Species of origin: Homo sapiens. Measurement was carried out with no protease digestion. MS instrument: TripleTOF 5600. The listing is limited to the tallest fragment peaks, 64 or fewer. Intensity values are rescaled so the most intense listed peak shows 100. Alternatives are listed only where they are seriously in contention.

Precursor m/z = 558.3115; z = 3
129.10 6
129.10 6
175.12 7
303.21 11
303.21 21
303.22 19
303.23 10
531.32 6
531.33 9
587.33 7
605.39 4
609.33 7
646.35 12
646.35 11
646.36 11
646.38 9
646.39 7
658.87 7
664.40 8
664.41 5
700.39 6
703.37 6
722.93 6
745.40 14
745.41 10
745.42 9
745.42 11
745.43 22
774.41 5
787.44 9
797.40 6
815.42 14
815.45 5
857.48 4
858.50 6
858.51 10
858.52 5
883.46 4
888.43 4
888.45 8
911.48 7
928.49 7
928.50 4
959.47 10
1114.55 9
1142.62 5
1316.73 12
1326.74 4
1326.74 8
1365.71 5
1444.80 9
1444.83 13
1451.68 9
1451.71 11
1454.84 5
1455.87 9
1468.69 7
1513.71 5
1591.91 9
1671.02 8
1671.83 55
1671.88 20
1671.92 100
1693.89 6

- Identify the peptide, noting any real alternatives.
  1) VEKVSGSQIVDIDKR: 99%

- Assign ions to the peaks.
  y1 +R (175.12), y2 +K (303.21), y4 +ID (531.32), y5 +D (646.35), y6 +V (745.42), y7 +I (858.51), y11 2+ (609.33), y12 +V (1316.73), y12 2+ (658.87), y13 +K (1444.80), y14 2+ +E (787.44), b8 (815.42), b9 +I (928.50), b11 +VD (1142.62), b9-NH3 (911.48)

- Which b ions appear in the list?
  b8, b9 and b11.

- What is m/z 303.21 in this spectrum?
  The peak at m/z 303.21 comes from y2, that is, the last 2 residues (KR), charge 1+.

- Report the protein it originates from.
  Gamma-aminobutyric acid receptor-associated protein-like 2 (GABARAPL2, P60520), residues 33 to 47.